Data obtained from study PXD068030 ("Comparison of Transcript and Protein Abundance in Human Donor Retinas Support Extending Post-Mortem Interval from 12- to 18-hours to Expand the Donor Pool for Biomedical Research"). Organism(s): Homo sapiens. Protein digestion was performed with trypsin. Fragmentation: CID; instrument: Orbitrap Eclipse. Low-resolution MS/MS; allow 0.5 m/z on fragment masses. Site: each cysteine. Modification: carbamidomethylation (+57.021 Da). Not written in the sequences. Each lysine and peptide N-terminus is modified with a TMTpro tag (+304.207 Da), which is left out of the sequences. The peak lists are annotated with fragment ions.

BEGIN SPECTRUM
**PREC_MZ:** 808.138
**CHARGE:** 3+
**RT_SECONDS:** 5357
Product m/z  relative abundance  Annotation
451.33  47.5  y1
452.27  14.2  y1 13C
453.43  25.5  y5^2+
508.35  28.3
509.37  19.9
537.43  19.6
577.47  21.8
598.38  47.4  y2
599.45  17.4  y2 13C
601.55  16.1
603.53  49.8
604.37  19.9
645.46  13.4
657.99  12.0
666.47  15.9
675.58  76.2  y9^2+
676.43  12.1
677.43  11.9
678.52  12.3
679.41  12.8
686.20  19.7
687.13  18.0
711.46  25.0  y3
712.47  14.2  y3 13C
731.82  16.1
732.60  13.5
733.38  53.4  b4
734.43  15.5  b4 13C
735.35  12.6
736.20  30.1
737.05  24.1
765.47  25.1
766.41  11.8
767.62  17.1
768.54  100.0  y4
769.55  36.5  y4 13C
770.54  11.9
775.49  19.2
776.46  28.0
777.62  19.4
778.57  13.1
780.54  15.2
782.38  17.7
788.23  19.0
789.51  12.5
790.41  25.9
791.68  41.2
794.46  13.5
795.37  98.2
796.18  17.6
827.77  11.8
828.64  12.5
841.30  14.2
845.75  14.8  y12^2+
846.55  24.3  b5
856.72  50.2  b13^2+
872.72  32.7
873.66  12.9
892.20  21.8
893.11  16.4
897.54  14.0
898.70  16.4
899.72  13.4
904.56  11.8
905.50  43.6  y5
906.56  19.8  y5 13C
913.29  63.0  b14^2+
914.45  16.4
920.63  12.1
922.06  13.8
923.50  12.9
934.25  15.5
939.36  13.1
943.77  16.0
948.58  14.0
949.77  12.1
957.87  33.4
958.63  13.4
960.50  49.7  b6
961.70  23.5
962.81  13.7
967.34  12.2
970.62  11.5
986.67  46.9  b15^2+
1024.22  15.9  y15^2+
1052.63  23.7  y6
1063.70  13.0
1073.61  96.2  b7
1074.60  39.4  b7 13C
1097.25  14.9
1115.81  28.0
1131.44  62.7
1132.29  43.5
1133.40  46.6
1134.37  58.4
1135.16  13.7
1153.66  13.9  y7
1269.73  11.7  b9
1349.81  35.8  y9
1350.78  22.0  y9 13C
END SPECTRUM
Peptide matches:
  AEVEINIPVTFHGLFK, probability 99%
Elemental formula: C102[13C]14H182N22[15N]4O29
Theoretical neutral mass: 2421.3917 Da
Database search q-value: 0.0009
Protein's organism: Homo sapiens
Observed mass: 2421.392 Da